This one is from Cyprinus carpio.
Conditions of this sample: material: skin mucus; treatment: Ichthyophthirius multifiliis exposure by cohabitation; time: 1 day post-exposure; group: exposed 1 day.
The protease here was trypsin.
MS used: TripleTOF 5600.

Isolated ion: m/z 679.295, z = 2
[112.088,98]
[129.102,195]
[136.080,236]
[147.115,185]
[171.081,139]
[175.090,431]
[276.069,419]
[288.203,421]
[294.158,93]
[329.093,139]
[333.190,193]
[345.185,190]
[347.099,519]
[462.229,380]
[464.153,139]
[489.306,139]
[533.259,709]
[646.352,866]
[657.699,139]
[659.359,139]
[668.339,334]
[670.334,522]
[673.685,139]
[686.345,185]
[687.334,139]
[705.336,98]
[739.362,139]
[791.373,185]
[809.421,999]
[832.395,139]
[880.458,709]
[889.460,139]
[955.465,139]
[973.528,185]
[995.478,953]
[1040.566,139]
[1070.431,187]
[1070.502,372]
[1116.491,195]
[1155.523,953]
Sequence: AMC(+57.02)DAYLAETGR, probability 0.99
Chemical formula: C55H88N16O20S2
Monoisotopic mass: 1356.5802 Da
Explained intensity: 50%
Bond coverage: 8 of 11
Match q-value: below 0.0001
Neutral mass: 1356.575 Da
Fragment matches:
imm. R-NH3 112.09
a2 175.09
y3 333.19
y4 462.23
y5 533.26
y6 646.35
y7 809.42
y8 880.46
y9 995.48
y10 1155.52